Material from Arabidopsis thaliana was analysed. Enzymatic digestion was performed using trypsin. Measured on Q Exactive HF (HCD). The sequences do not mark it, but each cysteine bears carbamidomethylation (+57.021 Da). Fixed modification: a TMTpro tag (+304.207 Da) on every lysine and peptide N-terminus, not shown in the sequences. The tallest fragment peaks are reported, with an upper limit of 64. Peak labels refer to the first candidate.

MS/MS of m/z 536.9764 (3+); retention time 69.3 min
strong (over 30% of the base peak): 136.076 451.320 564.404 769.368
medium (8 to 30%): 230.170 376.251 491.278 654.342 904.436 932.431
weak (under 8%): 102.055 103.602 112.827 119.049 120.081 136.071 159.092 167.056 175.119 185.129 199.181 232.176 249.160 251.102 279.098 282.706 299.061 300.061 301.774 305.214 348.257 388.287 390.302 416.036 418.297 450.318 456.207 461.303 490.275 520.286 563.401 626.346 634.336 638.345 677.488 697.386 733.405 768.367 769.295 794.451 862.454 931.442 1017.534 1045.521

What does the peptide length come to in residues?
It has 8 residues.

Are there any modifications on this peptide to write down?
None to report.

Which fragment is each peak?
136.076: imm Y, 251.102: int. DY-CO, 279.098: int. DY, 282.706: y2^2+, 305.214: whole tag, 348.257: a1, 376.251: b1, 451.320: y1, 491.278: b2, 564.404: y2, 626.346: a3, 654.342: b3, 677.488: y3, 769.368: b4, 904.436: a5, 932.431: b5, 1045.521: b6

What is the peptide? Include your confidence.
{"ADYDYLIK": "very strong"}

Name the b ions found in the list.
b1, b2, b3, b4, b5 and b6.

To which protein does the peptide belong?
Ras-related protein RABE1a (RABE1A, O24466), residues 10 to 17 (other genes whose proteins hold it: 4).

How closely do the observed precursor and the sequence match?
The error is +1.1 ppm, given a calculated m/z of 536.9758.